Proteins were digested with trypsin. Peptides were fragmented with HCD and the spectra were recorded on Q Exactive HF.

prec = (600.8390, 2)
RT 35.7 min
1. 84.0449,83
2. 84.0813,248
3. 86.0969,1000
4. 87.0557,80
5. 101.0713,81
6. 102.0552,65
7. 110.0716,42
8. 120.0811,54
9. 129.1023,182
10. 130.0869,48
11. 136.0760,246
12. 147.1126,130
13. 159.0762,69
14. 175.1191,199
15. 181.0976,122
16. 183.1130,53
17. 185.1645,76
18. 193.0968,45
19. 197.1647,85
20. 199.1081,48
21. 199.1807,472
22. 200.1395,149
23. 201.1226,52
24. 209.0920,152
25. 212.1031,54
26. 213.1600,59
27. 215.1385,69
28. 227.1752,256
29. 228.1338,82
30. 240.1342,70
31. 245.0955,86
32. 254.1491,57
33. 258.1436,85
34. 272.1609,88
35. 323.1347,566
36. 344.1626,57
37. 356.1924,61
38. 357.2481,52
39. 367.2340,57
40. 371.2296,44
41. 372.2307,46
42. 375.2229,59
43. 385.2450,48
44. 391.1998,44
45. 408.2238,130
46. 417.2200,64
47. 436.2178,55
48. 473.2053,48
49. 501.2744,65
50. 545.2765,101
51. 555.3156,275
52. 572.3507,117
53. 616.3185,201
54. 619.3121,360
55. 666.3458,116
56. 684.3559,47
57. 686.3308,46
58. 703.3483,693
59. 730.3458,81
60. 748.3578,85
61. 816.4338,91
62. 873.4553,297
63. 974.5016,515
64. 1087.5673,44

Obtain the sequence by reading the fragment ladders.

The precursor's neutral mass is 1199.663 Da, given m/z 600.8390 and charge 2+.

Series: y; read from: C-terminus; start: water plus a proton (19.018):
y1 175.1191: +156.1013 = R
y3 417.2200: +242.1009 = maybe N + Q; order not shown
y4 545.2765: +128.0565 = Q
y5 616.3185: +71.0420 = A
y6 703.3483: +87.0298 = S
y7 816.4338: +113.0855 = L/I
y8 873.4553: +57.0215 = G
y9 974.5016: +101.0463 = T
Gap between the last y ion and the whole peptide (MH+): 226.17 = a gap consistent with L/I + L/I

b ions read from the N-terminal end; the starting point is a proton (1.007):
b2 227.1752: +226.1679 = a gap consistent with L/I + L/I
b4 385.2450: +158.0698 = maybe A + S, or G + T; order not shown

The steps fix [226.1679]TGLSAQ[242.1009]R, where a mass stands for residues that they leave open. L stands for leucine or isoleucine, which have the same mass.

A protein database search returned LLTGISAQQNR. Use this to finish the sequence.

226.1679: LL, 226.168 by calculation
242.1009: QN, 242.102 by calculation
The peptide's calculated mass is 1199.662 Da.

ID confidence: high
Ions assigned: 84.0449: immonium Q-NH3; 86.0969: immonium L/I; 87.0557: immonium N; 101.0713: immonium Q; 159.0762: int(TG); 175.1191: y1+; 183.1130: int(IS-H2O); 199.1807: a2+; 201.1226: int(IS); 215.1385: int(LT); 227.1752: b2+; 240.1342: int(GIS-H2O); 254.1491: int(LTG-H2O); 258.1436: int(GIS); 272.1609: int(LTG); 357.2481: a4+; 367.2340: b4-H2O+; 385.2450: b4+; 417.2200: y3+; 545.2765: y4+; 616.3185: y5+; 703.3483: y6+; 816.4338: y7+; 873.4553: y8+; 974.5016: y9+